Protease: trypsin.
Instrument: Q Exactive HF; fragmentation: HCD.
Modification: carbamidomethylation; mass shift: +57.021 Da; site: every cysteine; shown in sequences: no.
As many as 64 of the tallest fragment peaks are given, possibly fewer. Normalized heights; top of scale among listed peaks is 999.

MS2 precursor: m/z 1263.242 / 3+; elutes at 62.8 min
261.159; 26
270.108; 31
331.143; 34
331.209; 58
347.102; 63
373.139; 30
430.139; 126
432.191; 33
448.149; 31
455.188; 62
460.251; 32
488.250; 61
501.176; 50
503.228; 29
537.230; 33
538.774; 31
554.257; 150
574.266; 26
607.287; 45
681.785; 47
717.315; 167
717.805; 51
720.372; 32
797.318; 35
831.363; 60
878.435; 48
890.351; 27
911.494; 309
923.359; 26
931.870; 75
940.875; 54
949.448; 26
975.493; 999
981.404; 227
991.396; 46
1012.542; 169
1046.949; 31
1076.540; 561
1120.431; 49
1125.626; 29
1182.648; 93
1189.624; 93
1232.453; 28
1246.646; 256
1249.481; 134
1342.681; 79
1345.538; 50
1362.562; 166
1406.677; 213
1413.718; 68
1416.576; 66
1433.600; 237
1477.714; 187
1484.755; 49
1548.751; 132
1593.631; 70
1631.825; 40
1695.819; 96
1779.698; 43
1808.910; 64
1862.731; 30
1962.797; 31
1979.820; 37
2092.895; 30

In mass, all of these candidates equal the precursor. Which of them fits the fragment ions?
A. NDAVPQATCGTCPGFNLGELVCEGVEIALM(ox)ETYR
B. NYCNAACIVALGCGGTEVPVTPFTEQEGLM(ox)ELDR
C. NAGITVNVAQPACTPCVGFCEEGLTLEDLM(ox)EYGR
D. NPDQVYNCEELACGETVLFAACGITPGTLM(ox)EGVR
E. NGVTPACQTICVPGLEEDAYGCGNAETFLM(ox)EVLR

The answer is D.

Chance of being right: 0.98
Labelled peaks:
261.159	int LF
331.143	int CGI
331.209	y3+
347.102	int CGE
432.191	int CGIT
448.149	int CGET
455.188	b4+
460.251	y4+
488.250	y9++
537.230	b5-NH3+
538.774	y10++
554.257	b5+
607.287	y5+
717.315	b6+
720.372	y6+
831.363	b7+
878.435	y8+
911.494	y9-CH4SO+
975.493	y9+
991.396	b8+
1012.542	y10-CH4SO+
1076.540	y10+
1120.431	b9+
1125.626	y11-CH4SO+
1182.648	y12-CH4SO+
1189.624	y11+
1232.453	b10-NH3+
1246.646	y12+
1249.481	b10+
1342.681	y13-CH4SO+
1345.538	b11-NH3+
1362.562	b11+
1406.677	y13+
1413.718	y14-CH4SO+
1416.576	b12-NH3+
1433.600	b12+
1477.714	y14+
1484.755	y15-CH4SO+
1548.751	y15+
1593.631	b13+
1631.825	y16-CH4SO+
1695.819	y16+
1779.698	b15+
1808.910	y17+
1862.731	b16-H2O+
1962.797	b17-NH3+
1979.820	b17+
2092.895	b18+